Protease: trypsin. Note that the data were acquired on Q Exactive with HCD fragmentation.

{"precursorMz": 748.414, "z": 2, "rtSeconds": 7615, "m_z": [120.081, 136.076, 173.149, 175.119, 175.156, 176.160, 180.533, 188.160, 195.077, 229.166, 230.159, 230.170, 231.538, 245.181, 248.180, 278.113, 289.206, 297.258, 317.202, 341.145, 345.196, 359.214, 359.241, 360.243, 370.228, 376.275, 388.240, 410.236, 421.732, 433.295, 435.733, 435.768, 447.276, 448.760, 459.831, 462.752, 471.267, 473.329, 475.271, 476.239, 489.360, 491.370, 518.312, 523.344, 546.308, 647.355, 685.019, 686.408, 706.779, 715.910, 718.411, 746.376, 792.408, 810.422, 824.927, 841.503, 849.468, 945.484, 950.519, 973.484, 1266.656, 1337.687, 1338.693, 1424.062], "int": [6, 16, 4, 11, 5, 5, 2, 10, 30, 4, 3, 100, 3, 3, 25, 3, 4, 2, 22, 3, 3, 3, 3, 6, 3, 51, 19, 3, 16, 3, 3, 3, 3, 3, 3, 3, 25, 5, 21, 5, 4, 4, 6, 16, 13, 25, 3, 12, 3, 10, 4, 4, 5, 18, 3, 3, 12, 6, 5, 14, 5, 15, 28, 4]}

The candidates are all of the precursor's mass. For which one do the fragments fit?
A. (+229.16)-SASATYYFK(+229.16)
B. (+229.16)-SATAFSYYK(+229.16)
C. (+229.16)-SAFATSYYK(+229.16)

(A)

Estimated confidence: high
Annotated peaks: immonium F (120.081) | immonium Y (136.076) | intact tag (230.170) | a1+ (289.206) | b1+ (317.202) | a2+ (360.243) | b2-H2O+ (370.228) | y1+ (376.275) | b2+ (388.240) | a3+ (447.276) | b3+ (475.271) | a4+ (518.312) | y2+ (523.344) | b4+ (546.308) | b5+ (647.355) | y3+ (686.408) | b6-H2O+ (792.408) | b6+ (810.422) | y4+ (849.468) | a7+ (945.484) | y5+ (950.519) | b7+ (973.484)